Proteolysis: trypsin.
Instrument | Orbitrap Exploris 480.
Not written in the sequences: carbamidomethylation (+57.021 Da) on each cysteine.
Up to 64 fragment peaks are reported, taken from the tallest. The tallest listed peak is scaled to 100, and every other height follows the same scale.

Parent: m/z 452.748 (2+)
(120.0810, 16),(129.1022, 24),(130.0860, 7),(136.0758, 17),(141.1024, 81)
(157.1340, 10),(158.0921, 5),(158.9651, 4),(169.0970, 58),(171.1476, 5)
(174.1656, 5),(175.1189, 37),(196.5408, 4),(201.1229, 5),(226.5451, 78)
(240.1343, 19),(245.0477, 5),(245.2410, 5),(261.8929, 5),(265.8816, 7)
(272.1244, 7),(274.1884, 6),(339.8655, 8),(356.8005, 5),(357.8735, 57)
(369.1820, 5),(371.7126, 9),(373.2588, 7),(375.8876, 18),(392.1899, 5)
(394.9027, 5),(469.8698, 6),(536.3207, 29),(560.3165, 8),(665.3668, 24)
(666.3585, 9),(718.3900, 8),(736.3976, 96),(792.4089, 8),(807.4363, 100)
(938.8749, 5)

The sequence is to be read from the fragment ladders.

For the precursor at m/z 452.748 in charge state 2+, the neutral mass is 903.481 Da.

y ladder from the C-terminus, baseline water + proton = 19.018:
y1 175.1189: +156.1011 = R
y2 274.1884: +99.0695 = V
y3 373.2588: +99.0704 = V
y4 536.3207: +163.0619 = Y
y5 665.3668: +129.0461 = E
y6 736.3976: +71.0308 = A
y7 807.4363: +71.0387 = A
From the last y ion up to MH+: 97.05 = P

b-ion series, N-terminus onward, starting at 1.007 (a proton):
b2 169.0970: +168.0897 = possibly A + P
b3 240.1343: +71.0373 = A
b4 369.1820: +129.0477 = E

The matched peptide reads PAAEYVVR and has a calculated mass of 903.481 Da.

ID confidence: almost certain, 99%
Peak labels: imm Y (136.08), a2 (141.10), y1-NH3 (158.09), b2 (169.10), y1 (175.12), b3 (240.13), int. AAE (272.12), y2 (274.19), b4 (369.18), y3 (373.26), y4 (536.32), y5 (665.37), y6-H2O (718.39), y6 (736.40), y7 (807.44)